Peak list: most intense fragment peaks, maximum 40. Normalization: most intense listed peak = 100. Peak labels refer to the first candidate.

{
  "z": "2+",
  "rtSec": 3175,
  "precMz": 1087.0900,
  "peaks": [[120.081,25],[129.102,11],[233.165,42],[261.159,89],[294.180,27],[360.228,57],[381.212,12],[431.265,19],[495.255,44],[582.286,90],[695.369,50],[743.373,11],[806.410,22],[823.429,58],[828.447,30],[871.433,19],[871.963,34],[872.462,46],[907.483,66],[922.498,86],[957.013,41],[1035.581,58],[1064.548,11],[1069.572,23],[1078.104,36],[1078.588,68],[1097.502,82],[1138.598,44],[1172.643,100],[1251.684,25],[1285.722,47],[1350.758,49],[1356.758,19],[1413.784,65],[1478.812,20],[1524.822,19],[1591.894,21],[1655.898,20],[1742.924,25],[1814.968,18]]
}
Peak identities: imm. F 120.08, y_1-18 129.10, a_2 233.17, b_2 261.16, y_2 294.18, b_3 360.23, y_3 381.21, b_4 431.27, y_5 495.26, y_6 582.29, y_7 695.37, b_7-17 743.37, y_8-17 806.41, y_8 823.43, y_16(2+) 828.45, b_9-17 871.43, y_17(2+) 871.96, y_17(2+) M+1 872.46, y_18(2+) 907.48, y_9 922.50, y_19(2+) 957.01, y_10 1035.58, b_11 1138.60, y_11 1172.64, b_12 1251.68, y_12 1285.72, b_13 1350.76, y_13 1356.76, y_14 1413.78, b_14 1478.81, y_15-17 1524.82, b_15 1591.89, y_16 1655.90, y_17 1742.92
ID: LFVASNQGALHIVQLSGGSFK
Match probability: 0.99
Runners-up: none
Formula: C99H157N27O28
Bond coverage: 16 of 20
From protein: U3 small nucleolar RNA-associated protein 4 homolog (UTP4, Q969X6)
Location: 452-472
Measured neutral mass: 2172.165 Da
Order not shown by the fragments: L1-F2, N6-Q7, F20-K21

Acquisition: In terms of species, the sample is from Homo sapiens. Protease: trypsin. Fragmentation = HCD.